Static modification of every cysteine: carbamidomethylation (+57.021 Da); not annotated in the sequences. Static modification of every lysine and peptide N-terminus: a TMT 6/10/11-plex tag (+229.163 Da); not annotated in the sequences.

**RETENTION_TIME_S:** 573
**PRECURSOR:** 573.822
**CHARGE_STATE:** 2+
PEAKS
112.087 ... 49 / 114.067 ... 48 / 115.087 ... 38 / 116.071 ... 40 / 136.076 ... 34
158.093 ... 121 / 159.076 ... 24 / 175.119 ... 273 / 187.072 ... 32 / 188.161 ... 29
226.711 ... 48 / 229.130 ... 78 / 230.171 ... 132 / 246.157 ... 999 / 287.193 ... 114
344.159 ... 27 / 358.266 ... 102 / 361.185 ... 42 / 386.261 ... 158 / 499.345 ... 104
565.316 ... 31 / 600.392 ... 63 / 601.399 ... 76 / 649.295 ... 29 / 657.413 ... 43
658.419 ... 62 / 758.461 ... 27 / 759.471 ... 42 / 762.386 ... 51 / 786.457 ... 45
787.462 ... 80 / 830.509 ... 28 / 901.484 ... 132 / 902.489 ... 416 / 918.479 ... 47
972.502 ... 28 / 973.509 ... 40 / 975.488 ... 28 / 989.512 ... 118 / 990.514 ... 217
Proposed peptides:
1. GVLTGEDAR: 90%
Chemical formula: C45[13C]4H84N13[15N]O17
Theoretical neutral mass: 1145.6243 Da
Backbone bonds with an ion: 8 of 8
Observed mass: 1145.629 Da
Assigned peaks: 175.119 (y1), 246.157 (y2), 361.185 (y3), 287.193 (b1), 386.261 (b2), 499.345 (b3), 600.392 (b4), 657.413 (b5), 786.457 (b6), 901.484 (b7), 158.093 (y1-NH3), 229.130 (y2-NH3), 344.159 (y3-NH3), 358.266 (a2), 758.461 (a6), 159.076 (int TG), 187.072 (int GE), 112.087 (imm(R-NH3)), 230.171 (tag ion)

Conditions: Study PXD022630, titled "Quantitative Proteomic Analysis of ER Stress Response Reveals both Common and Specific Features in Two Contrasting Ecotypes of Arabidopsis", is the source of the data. The sample is from Arabidopsis thaliana. Recorded for this sample: material: whole seedlings. Peptides were generated by digestion with trypsin. Instrument used: Q Exactive. Fragmentation used: HCD.